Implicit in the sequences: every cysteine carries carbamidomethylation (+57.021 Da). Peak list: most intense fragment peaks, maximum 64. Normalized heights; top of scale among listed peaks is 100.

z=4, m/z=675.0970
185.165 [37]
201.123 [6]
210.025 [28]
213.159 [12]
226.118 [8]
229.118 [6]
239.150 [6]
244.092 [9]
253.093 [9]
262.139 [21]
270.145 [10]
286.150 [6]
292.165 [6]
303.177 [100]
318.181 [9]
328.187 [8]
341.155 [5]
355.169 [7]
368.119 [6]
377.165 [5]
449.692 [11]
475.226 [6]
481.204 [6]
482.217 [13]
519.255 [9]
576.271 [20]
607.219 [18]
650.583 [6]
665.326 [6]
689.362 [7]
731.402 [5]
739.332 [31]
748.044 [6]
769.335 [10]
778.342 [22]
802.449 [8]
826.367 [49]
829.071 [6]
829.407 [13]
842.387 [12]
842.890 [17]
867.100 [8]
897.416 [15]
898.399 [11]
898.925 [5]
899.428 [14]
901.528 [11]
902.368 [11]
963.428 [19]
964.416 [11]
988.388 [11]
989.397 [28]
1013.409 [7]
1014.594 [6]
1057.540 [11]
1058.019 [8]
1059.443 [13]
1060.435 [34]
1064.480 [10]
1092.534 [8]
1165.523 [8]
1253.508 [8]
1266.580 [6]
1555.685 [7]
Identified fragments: 303.177 y2; 475.226 y4; 576.271 y5; 739.332 y6; 826.367 y7; 963.428 y8; 482.217 y8²⁺; 1064.480 y9; 1165.523 y10; 1266.580 y11; 1555.685 y14; 778.342 y14²⁺; 842.387 y15²⁺; 898.925 y16²⁺; 748.044 y20³⁺; 829.071 y22³⁺; 213.159 b2; 328.187 b3; 731.402 b6; 901.528 b8; 1014.594 b9; 286.150 y2-NH3; 769.335 y14-H2O²⁺; 185.165 a2; 201.123 internal LD-CO; 229.118 internal LD; 244.092 internal DQ; 318.181 internal FGI; 519.255 internal DQKF; 829.407 y22³⁺ 13C; 842.890 y15²⁺ 13C
Possible identities:
  VLDQKFGIIKGTMTTTHSYTGDQR, 0.99
Molecular formula: C117H189N33O38S | Calculated mass: 2696.3592 Da | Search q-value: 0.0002 | Measured neutral mass: 2696.359 Da | Residues the ladder does not order: V1-L2, K5-F6, G7-I8, G11-M13, G21-D22, Q23-R24

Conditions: Organism(s): Arabidopsis thaliana. Conditions of this sample: strain: Col-0; material: seedlings; time: 2 weeks old. Enzymatic digestion was performed using trypsin. Peptides were fragmented with HCD and the spectra were recorded on Q Exactive.